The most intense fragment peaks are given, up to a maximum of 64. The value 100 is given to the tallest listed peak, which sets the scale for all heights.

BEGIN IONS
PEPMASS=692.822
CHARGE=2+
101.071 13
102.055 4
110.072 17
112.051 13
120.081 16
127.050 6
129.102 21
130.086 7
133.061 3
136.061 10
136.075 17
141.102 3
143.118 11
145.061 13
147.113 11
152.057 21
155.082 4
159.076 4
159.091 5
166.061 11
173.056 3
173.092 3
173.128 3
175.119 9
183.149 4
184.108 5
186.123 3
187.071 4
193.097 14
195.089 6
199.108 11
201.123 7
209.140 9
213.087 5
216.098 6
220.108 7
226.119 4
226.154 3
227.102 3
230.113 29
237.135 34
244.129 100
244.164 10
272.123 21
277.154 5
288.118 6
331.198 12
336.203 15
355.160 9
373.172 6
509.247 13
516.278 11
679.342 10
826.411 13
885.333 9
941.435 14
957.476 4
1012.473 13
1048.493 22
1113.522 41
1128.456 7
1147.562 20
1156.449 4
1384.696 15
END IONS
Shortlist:
  (+57.02)-DVTADFYGQSPK - 0.70
  D(+57.02)VTADFYGQSPK - 0.20
Same sequence; the site is what is uncertain.
From protein: Dipeptidyl peptidase 2 (Dpp7, Q9ET22) | Protein's organism: Mus musculus | Precursor neutral mass: 1383.629 Da
Matched peaks (top candidate): 147.113 -> y1, 244.164 -> y2, 331.198 -> y3, 516.278 -> y5, 679.342 -> y6, 826.411 -> y7, 941.435 -> y8, 1012.473 -> y9, 1113.522 -> y10, 173.056 -> b1, 272.123 -> b2, 373.172 -> b3, 129.102 -> y1-H2O, 130.086 -> y1-NH3, 226.154 -> y2-H2O, 355.160 -> b3-H2O, 145.061 -> a1, 244.129 -> a2, 155.082 -> int(TA-H2O), 159.076 -> int(AD-CO), 173.092 -> int(TA), 173.128 -> int(VT-CO), 187.071 -> int(AD), 201.123 -> int(VT), 216.098 -> int(QS), 288.118 -> int(TAD), 101.071 -> immonium Q, 120.081 -> immonium F, 136.075 -> immonium Y

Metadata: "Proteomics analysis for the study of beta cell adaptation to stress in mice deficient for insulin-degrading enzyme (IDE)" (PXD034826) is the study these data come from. The sample was taken from Mus musculus. Sample conditions: strain: NOD; material: pancreatic islets. Protease for the digest: trypsin. Analysis was carried out on timsTOF. Multiply charged fragments may be listed at their singly charged m/z, since the data were charge-deconvoluted.